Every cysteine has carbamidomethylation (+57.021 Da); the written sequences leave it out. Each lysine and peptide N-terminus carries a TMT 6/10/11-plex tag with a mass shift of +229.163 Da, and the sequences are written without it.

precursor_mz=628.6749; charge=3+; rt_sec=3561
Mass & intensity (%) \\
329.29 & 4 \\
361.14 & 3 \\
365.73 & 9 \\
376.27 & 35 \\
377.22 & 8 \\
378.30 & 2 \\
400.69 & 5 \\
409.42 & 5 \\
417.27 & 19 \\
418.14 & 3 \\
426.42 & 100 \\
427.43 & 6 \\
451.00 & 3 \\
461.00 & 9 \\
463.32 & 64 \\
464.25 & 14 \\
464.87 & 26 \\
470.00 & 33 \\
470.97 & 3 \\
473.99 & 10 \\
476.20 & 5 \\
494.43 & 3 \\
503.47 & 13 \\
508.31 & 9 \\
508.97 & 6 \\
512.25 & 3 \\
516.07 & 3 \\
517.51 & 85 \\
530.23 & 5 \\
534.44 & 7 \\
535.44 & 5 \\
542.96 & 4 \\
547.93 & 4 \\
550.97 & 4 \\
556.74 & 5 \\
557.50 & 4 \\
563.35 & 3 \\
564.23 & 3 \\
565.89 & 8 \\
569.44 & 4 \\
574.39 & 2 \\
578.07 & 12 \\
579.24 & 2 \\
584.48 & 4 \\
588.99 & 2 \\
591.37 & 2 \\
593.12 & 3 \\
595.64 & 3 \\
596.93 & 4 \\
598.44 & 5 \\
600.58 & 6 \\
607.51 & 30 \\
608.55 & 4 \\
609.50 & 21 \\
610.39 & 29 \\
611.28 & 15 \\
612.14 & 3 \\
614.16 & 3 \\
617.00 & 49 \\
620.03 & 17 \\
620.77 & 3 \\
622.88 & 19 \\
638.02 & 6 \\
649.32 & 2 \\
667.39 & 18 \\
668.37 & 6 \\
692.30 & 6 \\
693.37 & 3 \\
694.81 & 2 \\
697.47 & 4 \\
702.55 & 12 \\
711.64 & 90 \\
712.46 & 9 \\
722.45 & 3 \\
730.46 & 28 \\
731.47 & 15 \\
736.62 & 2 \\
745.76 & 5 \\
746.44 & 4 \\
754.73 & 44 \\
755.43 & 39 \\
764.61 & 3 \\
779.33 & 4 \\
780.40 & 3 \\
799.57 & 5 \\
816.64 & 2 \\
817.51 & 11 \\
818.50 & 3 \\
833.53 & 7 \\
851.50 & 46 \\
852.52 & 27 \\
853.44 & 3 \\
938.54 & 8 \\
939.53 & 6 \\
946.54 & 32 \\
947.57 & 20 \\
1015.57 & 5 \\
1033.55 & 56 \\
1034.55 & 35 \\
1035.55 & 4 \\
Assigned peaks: 376.27: y1 +K | 463.32: y2 +S | 610.39: y3 +F | 667.39: y4 +G | 851.50: y6 +PS | 426.42: y6++ | 938.54: y7 +S | 470.00: y7++ | 578.07: y9++ +SE | 329.29: b1 +V | 574.39: b4 +TSG | 730.46: b6 +GV | 365.73: b6++ | 817.51: b7 +S | 946.54: b8 +E | 473.99: b8++ | 1033.55: b9 +S | 517.51: b9++ | 565.89: b10++ +P | 609.50: b11++ +S | 711.64: b13++ +GF | 754.73: b14++ +S | 833.53: y6-H2O | 461.00: y7-H2O++ | 464.87: b8-H2O++ | 508.31: b9-H2O++ | 702.55: b13-H2O++ or a6 | 622.88: parent-H2O+++ | 377.22: y1 isotope | 464.25: y2 isotope | 611.28: y3 isotope | 668.37: y4 isotope | 731.47: b6 isotope | 818.50: b7 isotope | 852.52: y6 isotope | 939.53: y7 isotope | 947.57: b8 isotope | 1034.55: b9 isotope
Call: VTSGGVSESPSGFSK (0.99)
Molecular formula: C76[13C]8H136N18[15N]2O28 | Monoisotopic mass: 1883.0042 Da | Error: -0.7 ppm | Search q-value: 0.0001 | Taxon: Homo sapiens | Neutral mass: 1883.003 Da

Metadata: Species of origin: Homo sapiens. Sample conditions: fraction: 5. The digestion used trypsin. MS2 spectra: CID, acquired on Orbitrap Fusion Lumos. Expect fragment mass errors of up to 0.5 m/z.